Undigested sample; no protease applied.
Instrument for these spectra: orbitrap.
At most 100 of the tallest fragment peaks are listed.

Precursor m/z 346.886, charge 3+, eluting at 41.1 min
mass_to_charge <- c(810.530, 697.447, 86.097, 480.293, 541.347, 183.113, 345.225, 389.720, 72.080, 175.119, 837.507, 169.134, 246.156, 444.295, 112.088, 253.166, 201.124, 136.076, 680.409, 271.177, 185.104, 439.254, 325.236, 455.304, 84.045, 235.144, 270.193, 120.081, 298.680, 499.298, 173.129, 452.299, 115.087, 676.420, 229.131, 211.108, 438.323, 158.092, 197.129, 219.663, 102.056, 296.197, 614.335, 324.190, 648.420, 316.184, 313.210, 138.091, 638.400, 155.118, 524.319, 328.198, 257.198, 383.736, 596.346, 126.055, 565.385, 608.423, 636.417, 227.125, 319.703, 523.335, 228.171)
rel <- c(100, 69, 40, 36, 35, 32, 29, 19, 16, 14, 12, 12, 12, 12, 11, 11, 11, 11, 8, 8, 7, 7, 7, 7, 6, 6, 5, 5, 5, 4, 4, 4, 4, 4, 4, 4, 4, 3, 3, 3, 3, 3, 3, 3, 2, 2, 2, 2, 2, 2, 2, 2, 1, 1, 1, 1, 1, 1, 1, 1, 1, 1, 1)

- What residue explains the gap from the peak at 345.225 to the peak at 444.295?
  Observed difference: 99.070. Matching residue: valine (V). Residue mass: 99.068.

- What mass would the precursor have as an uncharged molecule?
  Using (m/z − 1.00728) × 3, the mass is 1037.636 Da.

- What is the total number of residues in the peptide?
  9 amino acid residues.

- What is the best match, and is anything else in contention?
    EVLRPVVAR: secure, 99%

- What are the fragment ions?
  y1 (175.119), y2 (246.156), y3 (345.225), y4 (444.295), y5 (541.347), y5++ (271.177), y6 (697.447), y7 (810.530), y8++ (455.304), y1-NH3 (158.092), y2-NH3 (229.131), y3-NH3 (328.198), y5-NH3 (524.319), b2-H2O (211.108), b3-H2O (324.190), b4-H2O (480.293), b6-H2O (676.420), a1 (102.056), a2 (201.124), int. PV-CO (169.134), int. PV (197.129), int. LR (270.193), int. PVV (296.197), int. RPVV (452.299), imm V (72.080), imm E-H2O (84.045), imm L/I (86.097), imm R-NH3 (112.088)

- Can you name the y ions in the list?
  y1, y2, y3, y4, y5, y6, y7 and y8.

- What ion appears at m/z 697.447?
  The identity of the m/z 697.447 peak is y6: the last 6 residues (RPVVAR), charge 1+.